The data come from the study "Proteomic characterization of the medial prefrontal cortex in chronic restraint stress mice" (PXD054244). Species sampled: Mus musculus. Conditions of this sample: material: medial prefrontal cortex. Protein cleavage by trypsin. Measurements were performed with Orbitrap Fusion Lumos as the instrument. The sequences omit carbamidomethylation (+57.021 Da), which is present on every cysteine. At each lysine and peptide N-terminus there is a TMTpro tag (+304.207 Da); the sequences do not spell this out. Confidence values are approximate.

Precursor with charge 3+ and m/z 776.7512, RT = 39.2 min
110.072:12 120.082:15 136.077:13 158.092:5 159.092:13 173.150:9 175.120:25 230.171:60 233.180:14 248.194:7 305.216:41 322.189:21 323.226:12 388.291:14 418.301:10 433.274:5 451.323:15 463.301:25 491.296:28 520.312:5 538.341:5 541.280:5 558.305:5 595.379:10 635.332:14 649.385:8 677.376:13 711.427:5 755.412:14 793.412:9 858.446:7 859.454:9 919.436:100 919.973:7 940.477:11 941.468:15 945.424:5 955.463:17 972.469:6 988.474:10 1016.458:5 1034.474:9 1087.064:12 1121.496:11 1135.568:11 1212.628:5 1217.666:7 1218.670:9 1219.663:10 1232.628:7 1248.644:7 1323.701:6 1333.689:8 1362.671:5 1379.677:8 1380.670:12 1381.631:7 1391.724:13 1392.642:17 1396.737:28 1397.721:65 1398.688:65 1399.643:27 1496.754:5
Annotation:
mz,ion
305.216,intact tag
491.296,b1
463.301,a1
955.463,b4
941.468,y6
451.323,y1
755.412,y4
136.077,immonium Y
677.376,b2
159.092,immonium W
595.379,y3
649.385,a2
Interpretation: WWYDKGECGSK
Estimated probability: 99%
Next best: none close
PTMs: only the fixed ones
Formula: C88[13C]21H161N19[15N]6O28S
Mass error: +5.5 ppm
Intensity explained: 22%
Backbone bonds with an ion: 7 of 10
Protein match: Glutamate receptor 1 (Gria1, P23818)
Residues: 780-790
Taxon: Mus musculus